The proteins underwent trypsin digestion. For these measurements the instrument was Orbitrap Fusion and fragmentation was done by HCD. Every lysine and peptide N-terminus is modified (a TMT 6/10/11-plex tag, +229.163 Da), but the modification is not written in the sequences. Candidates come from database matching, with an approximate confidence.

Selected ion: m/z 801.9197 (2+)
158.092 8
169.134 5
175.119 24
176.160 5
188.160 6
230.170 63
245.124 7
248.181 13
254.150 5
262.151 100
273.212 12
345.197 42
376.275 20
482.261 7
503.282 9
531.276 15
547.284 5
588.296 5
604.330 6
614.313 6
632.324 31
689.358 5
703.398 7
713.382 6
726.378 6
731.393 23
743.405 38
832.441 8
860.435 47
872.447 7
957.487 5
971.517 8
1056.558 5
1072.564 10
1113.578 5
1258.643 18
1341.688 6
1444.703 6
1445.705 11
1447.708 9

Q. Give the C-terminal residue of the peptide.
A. R, that is, arginine.

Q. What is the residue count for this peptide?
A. The peptide is 12 residues long.

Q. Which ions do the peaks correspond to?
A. 158.092 [y1-NH3], 175.119 [y1], 230.170 [intact tag], 245.124 [y2-NH3], 254.150 [PVG internal], 262.151 [y2], 345.197 [b1], 482.261 [PVGLD internal], 503.282 [a2], 531.276 [b2], 547.284 [y5], 604.330 [a3], 614.313 [b3-H2O], 632.324 [b3], 703.398 [a4], 713.382 [b4-H2O], 726.378 [y7-NH3], 731.393 [b4], 743.405 [y7], 832.441 [a5], 860.435 [b5], 872.447 [y8], 957.487 [b6], 971.517 [y9], 1056.558 [b7], 1072.564 [y10], 1113.578 [b8], 1258.643 [y11], 1341.688 [b10]

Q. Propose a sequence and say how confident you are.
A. DWTVEPVGLDSR (confidence 99%)

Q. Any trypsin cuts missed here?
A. No missed cleavages.

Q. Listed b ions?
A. b1, b2, b3, b4, b5, b6, b7, b8 and b10.

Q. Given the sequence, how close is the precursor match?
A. We calculate m/z 801.9199, so the error is -0.2 ppm.